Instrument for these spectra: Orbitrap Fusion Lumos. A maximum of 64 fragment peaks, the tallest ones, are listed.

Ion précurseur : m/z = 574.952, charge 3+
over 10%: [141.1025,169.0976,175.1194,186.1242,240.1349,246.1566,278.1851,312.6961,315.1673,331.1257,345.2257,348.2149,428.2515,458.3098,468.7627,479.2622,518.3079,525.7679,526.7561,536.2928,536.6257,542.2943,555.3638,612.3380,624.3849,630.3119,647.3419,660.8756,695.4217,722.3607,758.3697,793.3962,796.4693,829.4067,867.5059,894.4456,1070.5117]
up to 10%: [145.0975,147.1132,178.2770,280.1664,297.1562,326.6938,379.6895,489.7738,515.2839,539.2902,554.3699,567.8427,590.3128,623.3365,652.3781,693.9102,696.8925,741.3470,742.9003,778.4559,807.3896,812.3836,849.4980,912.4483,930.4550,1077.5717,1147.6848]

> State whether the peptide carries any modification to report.
Yes, it is modified: phosphorylation on S11.

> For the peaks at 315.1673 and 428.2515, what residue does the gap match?
Peak-to-peak difference 113.0842; matches leucine or isoleucine (L/I), residue mass 113.0841.

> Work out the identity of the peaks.
  169.0976 b2-NH3
  175.1194 y1
  186.1242 b2
  246.1566 y2
  278.1851 y5++
  297.1562 b3-H2O
  312.6961 y6-H3PO4++
  315.1673 b3
  331.1257 internal-SDQ
  345.2257 y3
  348.2149 y7-H3PO4++
  379.6895 b7++
  428.2515 b4
  458.3098 y4
  515.2839 b5
  542.2943 parent-H3PO4+++
  555.3638 y5
  624.3849 y6-H3PO4
  630.3119 b6
  695.4217 y7-H3PO4
  722.3607 y6
  741.3470 b7-NH3
  758.3697 b7
  793.3962 y7
  796.4693 y8-H3PO4
  812.3836 b8-NH3
  829.4067 b8
  867.5059 y9-H3PO4
  894.4456 y8
  912.4483 b9-H2O
  930.4550 b9
  1070.5117 b11-H3PO4

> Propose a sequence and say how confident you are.
GKELSDQATAS[+79.9663]PIVAR
Confidence: near certain, 99%
Alternative assignments: n/a